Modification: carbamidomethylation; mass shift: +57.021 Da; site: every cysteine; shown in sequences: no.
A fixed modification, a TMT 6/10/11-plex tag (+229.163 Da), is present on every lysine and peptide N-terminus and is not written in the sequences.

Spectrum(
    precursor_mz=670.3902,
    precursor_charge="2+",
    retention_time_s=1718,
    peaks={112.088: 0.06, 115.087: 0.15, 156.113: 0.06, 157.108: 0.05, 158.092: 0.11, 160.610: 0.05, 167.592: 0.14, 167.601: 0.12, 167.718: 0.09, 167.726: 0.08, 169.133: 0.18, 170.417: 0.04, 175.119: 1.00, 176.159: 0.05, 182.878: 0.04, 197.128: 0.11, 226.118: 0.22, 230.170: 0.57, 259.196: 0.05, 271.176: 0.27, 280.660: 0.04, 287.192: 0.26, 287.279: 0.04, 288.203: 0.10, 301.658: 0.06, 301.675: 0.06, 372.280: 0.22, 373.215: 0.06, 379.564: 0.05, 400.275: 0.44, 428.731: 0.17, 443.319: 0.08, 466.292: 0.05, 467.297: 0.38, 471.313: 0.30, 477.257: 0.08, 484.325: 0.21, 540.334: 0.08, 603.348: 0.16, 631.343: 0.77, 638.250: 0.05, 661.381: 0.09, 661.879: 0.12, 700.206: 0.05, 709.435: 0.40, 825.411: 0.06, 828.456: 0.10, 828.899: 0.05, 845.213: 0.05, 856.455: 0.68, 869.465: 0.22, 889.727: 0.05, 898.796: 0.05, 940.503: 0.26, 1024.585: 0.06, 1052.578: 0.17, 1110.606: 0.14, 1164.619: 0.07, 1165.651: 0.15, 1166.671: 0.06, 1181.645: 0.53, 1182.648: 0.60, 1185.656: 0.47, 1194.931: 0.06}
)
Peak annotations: y1 175.119, y2 288.203, y4 484.325, y6 709.435, y7 869.465, y8 940.503, b1 287.192, b2 400.275, b3 471.313, b4 631.343, b6 856.455, b8 1052.578, b9 1165.651, y1-H2O 157.108, y1-NH3 158.092, y2-NH3 271.176, y4-NH3 467.297, a1 259.196, a2 372.280, a3 443.319, a4 603.348, a6 828.456, a8 1024.585, prec-H2O++ 661.381, prec-NH3++ 661.879, internal PV-CO 169.133, internal PV 197.128, internal PQ 226.118, immonium R-NH3 112.088, whole tag 230.170
Best match: GLACPQPVLR
Conf.: 0.99
PTMs: only the fixed ones | Chemical formula: C56[13C]4H103N16[15N]O15S | Share of listed intensity explained: 67% | Backbone bonds with an ion: 7 of 9 | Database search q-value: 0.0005 | From protein: Sulfurtransferase-like selenium metabolism protein YedF (yedF, A0ABX6NBY2) | Residues: 9-18 | Protein's organism: Oceanidesulfovibrio marinus

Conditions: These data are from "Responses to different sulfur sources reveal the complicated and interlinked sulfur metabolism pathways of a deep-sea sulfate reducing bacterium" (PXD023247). Sample source (organism): Oceanidesulfovibrio marinus. The sample: run type: fraction series; strain: CS1; material: cells. Enzymatic digestion was performed using trypsin. The mass spectrometer used was Q Exactive Plus, with HCD as the fragmentation method.